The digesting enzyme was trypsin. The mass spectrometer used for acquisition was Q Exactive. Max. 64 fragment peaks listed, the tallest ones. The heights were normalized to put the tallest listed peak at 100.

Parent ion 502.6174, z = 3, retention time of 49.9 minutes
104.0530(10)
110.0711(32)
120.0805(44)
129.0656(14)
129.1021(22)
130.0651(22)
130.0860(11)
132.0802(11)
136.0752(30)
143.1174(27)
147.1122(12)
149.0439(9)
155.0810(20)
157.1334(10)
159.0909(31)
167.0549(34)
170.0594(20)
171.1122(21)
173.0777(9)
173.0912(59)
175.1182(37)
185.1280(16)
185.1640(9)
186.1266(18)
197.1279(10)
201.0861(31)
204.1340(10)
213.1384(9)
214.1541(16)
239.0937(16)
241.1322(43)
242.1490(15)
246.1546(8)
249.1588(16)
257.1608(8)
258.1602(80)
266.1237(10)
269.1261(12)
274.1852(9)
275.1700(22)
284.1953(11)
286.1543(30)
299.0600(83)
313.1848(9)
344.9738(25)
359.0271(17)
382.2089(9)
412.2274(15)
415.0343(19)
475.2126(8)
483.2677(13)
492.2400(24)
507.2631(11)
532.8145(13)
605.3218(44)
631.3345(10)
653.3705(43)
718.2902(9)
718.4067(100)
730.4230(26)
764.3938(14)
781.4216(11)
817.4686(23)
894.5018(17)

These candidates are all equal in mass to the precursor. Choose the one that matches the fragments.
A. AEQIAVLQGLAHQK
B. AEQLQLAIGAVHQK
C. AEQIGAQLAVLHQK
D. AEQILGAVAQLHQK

Answer: A

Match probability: 0.99
Assignments:
Imm-H	110.0711
y1-H2O	129.1021
y1-NH3	130.0860
y1	147.1122
a2	173.0912
b2	201.0861
internal-GLA	242.1490
y2-H2O	257.1608
y2	275.1700
internal-IAV	284.1953
internal-QIA	313.1848
y3	412.2274
y4	483.2677
y10 2+	532.8145
y6	653.3705
y7-NH3	764.3938
y7	781.4216
y8	894.5018